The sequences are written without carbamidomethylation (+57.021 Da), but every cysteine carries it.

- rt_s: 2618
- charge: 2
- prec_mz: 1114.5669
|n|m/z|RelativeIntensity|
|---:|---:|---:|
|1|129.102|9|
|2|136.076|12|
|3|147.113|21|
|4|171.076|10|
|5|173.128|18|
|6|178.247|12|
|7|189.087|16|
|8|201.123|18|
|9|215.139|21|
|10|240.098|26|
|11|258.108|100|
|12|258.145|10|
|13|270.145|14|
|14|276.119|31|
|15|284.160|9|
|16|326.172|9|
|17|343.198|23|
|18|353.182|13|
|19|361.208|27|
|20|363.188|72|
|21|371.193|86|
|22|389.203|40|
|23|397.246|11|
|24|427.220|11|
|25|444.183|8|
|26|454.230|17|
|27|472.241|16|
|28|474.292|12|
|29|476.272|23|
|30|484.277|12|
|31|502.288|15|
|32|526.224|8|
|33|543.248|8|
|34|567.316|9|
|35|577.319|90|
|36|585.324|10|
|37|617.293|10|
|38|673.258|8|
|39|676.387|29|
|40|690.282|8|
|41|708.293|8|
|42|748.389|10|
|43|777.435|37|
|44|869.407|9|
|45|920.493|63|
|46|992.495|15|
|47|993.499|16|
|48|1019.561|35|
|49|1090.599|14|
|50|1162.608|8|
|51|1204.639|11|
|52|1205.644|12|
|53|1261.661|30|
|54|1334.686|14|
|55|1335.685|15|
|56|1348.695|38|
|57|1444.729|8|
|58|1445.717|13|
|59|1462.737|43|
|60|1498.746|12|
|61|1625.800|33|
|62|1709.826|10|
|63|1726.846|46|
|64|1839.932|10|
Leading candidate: TSSIITYNSGNAVE(me)TVTISEK
Posterior probability: 90%
Molecular formula: C95H158N24O37; Calculated monoisotopic mass: 2227.1220 Da; Mass error: -1.2 ppm; Precursor neutral mass: 2227.119 Da; Order not shown by the fragments: T1-S2, S19-E20
Annotated peaks: 258.108 (b3-H2O), 577.319 (y5), 371.193 (b4-H2O), 363.188 (y3), 920.493 (y8), 1726.846 (y16), 1462.737 (y14), 389.203 (b4), 1348.695 (y13), 777.435 (y7), 1019.561 (y9), 1625.800 (y15), 276.119 (b3), 1261.661 (y12), 676.387 (y6), 361.208 (a4), 476.272 (y4), 215.139 (int(IT)), 147.113 (y1), 201.123 (int(SI)), 173.128 (int(SI-CO)), 189.087 (b2), 502.288 (b5), 1090.599 (y10), 1445.717 (y14-NH3), 136.076 (immonium Y), 474.292 (a5), 484.277 (b5-H2O), 1205.644 (y11 13C), 1204.639 (y11), 1839.932 (y17), 171.076 (b2-H2O), 1709.826 (y16-NH3), 258.145 (y2-H2O), 585.324 (b6-H2O), 748.389 (b7-H2O), 129.102 (y1-H2O), 1444.729 (y14-H2O)

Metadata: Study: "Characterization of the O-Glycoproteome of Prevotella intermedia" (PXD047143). Organism(s): Prevotella intermedia ATCC 25611 = DSM 20706. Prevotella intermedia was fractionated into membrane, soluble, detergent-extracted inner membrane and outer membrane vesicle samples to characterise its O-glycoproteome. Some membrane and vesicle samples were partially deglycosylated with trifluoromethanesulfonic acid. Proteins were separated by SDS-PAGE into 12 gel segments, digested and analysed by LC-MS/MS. Recorded for this sample: strain: ATCC 25611. The sample was digested using trypsin. Source instrument: Orbitrap Fusion Lumos.